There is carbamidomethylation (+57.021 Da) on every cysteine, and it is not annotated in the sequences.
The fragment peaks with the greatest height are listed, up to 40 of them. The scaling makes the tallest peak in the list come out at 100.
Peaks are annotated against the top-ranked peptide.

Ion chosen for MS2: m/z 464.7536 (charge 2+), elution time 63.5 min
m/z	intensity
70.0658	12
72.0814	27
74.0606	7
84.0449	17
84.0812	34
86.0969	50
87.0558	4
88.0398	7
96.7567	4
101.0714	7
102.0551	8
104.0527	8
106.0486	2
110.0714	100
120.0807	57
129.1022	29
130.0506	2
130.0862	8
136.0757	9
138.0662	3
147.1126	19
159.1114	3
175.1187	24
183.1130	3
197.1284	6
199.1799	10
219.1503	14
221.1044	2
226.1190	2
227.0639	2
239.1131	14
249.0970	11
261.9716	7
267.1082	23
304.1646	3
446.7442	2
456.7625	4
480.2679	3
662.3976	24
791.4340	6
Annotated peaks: 175.12 y1, 662.40 y6, 791.43 y7, 267.11 b2, 249.10 b2-H2O, 239.11 a2, 304.16 int(GVF), 72.08 imm(V), 84.04 imm(E-H2O), 86.10 imm(L/I), 102.06 imm(E), 110.07 imm(H), 120.08 imm(F)
Matches:
1. HEGVFIAR - strong
Formula: C42H65N13O11
Calculated mass: 927.4926 Da
Precursor error: -0.0 ppm
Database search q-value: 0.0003
Protein: rRNA 2'-O-methyltransferase fibrillarin (TRIADDRAFT_64190, B3S5V8)
Residues whose order the peaks leave open: G3-A7

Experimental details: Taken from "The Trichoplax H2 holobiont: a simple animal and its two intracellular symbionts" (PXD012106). The sample is from Trichoplax sp. H2. Sample details: material: whole animals. The digesting enzyme was trypsin. Run on Q Exactive, fragmented with HCD.